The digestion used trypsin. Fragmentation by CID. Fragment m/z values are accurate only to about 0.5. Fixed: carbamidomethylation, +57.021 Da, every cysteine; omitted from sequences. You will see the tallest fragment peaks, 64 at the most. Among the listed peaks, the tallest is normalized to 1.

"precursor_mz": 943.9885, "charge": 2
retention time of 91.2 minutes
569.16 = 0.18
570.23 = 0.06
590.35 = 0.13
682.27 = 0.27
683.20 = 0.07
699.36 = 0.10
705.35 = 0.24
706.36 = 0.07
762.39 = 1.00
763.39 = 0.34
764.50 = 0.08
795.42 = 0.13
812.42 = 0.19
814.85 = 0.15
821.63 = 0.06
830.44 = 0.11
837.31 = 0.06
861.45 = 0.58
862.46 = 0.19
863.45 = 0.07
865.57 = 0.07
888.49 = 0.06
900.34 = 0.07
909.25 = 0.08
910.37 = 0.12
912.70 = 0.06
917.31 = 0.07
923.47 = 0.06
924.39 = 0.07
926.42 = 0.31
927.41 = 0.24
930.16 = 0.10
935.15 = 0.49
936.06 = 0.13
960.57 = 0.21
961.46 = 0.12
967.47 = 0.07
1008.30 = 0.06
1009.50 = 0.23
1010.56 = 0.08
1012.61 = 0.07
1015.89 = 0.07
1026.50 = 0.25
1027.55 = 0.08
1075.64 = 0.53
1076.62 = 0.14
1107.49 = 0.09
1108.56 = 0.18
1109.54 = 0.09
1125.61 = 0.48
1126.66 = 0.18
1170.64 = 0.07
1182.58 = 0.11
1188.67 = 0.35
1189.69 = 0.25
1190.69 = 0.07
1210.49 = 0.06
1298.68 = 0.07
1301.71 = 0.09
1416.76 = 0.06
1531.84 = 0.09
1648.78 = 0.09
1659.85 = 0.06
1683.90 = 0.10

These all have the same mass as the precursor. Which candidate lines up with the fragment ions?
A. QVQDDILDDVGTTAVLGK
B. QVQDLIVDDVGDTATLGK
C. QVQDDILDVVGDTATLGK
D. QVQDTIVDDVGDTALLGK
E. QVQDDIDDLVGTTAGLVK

C

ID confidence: high, 99%
Fragment assignments: 762.39 y8; 861.45 y9; 1075.64 y11; 935.15 precursor-H2O^2; 1125.61 b10; 1188.67 y12; 763.39 y8 iso1; 682.27 b6-NH3; 1026.50 b9; 1189.69 y12 iso1; 927.41 b8; 705.35 y7; 1009.50 b9-NH3; 960.57 y10; 862.46 y9 iso1; 812.42 b7; 569.16 b5-NH3; 1108.56 b10-NH3; 1126.66 b10 iso1; 1076.62 y11 iso1; 795.42 b7-NH3; 590.35 y6; 961.46 y10 iso1; 910.37 b8-NH3; 1182.58 b11; 830.44 y16^2; 699.36 b6; 1683.90 b16; 1531.84 y15; 1107.49 b10-H2O; 1109.54 b10-NH3 iso1; 1301.71 y13; 1010.56 b9-NH3 iso1; 1027.55 b9 iso1; 1170.64 y12-H2O; 706.36 y7 iso1; 683.20 b6-NH3 iso1; 1416.76 y14; 1659.85 y16; 570.23 b5-NH3 iso1